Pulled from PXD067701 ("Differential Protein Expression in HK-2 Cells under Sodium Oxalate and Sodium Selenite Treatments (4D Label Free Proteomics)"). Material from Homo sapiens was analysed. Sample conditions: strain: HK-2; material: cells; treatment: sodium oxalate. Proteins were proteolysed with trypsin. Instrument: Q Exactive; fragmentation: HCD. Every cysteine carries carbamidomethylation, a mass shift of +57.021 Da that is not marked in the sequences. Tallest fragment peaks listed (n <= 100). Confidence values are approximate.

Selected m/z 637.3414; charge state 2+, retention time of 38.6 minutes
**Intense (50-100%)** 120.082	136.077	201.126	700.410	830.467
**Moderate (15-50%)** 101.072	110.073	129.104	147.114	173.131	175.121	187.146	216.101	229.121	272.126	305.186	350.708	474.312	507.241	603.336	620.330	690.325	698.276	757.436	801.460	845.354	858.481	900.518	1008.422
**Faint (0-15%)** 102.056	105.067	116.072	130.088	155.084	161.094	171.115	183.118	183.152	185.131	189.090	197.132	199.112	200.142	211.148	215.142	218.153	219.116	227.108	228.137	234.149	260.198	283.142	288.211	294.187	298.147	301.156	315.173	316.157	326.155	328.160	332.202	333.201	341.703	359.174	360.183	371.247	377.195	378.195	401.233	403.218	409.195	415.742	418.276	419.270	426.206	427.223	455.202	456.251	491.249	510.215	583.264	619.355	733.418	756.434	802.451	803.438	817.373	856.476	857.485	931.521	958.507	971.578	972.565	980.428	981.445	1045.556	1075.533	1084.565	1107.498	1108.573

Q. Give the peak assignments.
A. 175.121 [y1 +R] | 507.241 [y4 +ATC] | 620.330 [y5 +I] | 733.418 [y6 +L] | 830.467 [y7 +P] | 415.742 [y7^2] | 1045.556 [y9 +SQ] | 229.121 [b2 +DL] | 316.157 [b3 +S] | 298.147 [b3-H2O] | 426.206 [b4-H2O] | 201.126 [a2] | 101.072 [imm(Q)]

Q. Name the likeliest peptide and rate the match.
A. DLSQPLIATCR
How sure: confident, 99%

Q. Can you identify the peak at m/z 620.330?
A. The m/z 620.330 peak is y5, meaning the last 5 residues (IATCR), charge 1+.

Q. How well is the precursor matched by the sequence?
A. Compared with the calculated m/z (637.3321), the error amounts to +14.6 ppm.

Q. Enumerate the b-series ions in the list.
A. b2 and b3.

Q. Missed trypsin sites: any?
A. None were missed.